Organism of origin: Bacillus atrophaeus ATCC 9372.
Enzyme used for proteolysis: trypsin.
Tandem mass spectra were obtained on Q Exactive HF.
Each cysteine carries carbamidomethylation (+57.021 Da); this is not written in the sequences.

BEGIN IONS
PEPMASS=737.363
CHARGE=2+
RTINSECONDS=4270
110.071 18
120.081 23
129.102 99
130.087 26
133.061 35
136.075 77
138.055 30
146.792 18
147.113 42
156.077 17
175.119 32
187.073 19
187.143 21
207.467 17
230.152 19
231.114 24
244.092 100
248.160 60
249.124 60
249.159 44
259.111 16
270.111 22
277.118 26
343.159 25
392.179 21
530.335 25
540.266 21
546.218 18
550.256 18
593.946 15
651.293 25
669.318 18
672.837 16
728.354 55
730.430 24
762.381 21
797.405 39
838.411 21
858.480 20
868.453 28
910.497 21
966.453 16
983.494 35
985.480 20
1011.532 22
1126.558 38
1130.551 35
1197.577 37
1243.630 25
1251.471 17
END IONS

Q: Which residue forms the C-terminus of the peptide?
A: Lysine, written K.

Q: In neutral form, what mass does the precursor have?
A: 1472.711 Da, where the mass equals 2 times (m/z − 1.00728).

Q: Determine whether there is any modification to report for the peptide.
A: No reportable modification.

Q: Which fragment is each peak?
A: 129.102 y1-H2O; 136.075 imm(Y); 248.160 y2; 249.124 a2; 728.354 precursor-H2O++; 147.113 y1; 797.405 y6; 1126.558 y9; 130.087 y1-NH3; 277.118 b2; 651.293 y5-H2O; 120.081 imm(F); 1011.532 y8; 540.266 y4; 187.073 internal AD; 230.152 y2-H2O; 546.218 b5-H2O; 672.837 y11++

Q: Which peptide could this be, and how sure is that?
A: EFADTLKEYETK
Estimated confidence: 0.90

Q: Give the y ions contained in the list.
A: y1, y2, y4, y6, y8, y9 and y11.

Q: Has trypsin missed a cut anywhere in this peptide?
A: 1 (after K7).

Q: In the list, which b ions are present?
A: b2.